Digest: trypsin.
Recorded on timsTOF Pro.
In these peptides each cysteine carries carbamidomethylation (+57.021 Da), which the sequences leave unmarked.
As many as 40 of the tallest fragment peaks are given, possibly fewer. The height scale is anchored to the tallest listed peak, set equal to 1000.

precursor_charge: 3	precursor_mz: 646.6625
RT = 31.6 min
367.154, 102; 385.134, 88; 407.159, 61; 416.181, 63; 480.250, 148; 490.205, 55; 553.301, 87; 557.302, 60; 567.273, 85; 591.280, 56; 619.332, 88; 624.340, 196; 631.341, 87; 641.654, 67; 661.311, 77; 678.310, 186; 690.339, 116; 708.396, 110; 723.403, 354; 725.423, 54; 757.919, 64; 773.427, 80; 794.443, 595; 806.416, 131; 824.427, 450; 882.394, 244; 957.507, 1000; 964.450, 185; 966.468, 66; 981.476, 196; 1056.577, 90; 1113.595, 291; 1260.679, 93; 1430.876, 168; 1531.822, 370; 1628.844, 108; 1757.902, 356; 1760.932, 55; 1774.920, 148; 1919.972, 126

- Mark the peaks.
  553.301 (y4), 624.340 (y5), 723.403 (y6), 794.443 (y7), 957.507 (y8), 1056.577 (y9), 1113.595 (y10), 557.302 (y10^2), 1260.679 (y11), 1531.822 (y14), 1774.920 (y16), 407.159 (b3), 678.310 (b6), 882.394 (b8), 981.476 (b9), 1628.844 (y15-H2O), 1757.902 (y16-NH3), 964.450 (b9-NH3)

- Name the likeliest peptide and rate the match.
  YQDTGLFGVYAVADKYK [firm]

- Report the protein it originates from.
  mitochondrial processing peptidase (L915_07832, W2GXQ1), residues 334 to 350 (shared; other genes: 1).